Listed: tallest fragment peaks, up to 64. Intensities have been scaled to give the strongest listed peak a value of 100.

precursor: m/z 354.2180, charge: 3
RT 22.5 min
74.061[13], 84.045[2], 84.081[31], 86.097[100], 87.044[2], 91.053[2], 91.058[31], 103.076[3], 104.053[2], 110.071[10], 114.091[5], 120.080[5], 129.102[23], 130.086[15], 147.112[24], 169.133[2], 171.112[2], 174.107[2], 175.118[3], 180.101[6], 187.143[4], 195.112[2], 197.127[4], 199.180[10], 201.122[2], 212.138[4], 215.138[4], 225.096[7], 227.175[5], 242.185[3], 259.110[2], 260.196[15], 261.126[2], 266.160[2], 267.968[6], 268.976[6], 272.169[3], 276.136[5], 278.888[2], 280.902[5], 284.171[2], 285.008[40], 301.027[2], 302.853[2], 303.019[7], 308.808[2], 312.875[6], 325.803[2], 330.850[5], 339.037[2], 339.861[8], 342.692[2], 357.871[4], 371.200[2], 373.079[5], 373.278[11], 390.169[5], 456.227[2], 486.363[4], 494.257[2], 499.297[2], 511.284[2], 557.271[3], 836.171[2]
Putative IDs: {"KM(ox)PTTILLK": "very strong"}
Modifications: oxidation on M2 | Elemental formula: C48H89N11O13S | Monoisotopic mass: 1059.6362 Da | Mass error: -3.8 ppm | Cleavages seen: 5 of 8 | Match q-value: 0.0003 | Taxon: Nitrospira moscoviensis
Marked peaks: y1 = 147.112, y1++ = 74.061, y2 = 260.196, y3 = 373.278, y3++ = 187.143, y4 = 486.363, b2 = 276.136, y1-H2O = 129.102, y1-NH3 = 130.086, y2-H2O = 242.185, b2-CH4SO = 212.138, b2-NH3 = 259.110, b4-H2O = 456.227, b5-CH4SO = 511.284, b5-H2O = 557.271, immonium K-NH3 = 84.081, immonium L/I = 86.097, immonium M = 104.053

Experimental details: Species of origin: Nitrospira moscoviensis. Sample conditions: run type: fraction series; strain: M-1; genome: NZ_CP011801.1; material: cells; medium: NOB mineral salts medium with nitrite; setting: membrane bioreactor, steady state; extract: soluble protein fraction, high pH reversed-phase fractionated; fraction: high pH fraction 6. The digestion used trypsin. These spectra were measured on Q Exactive.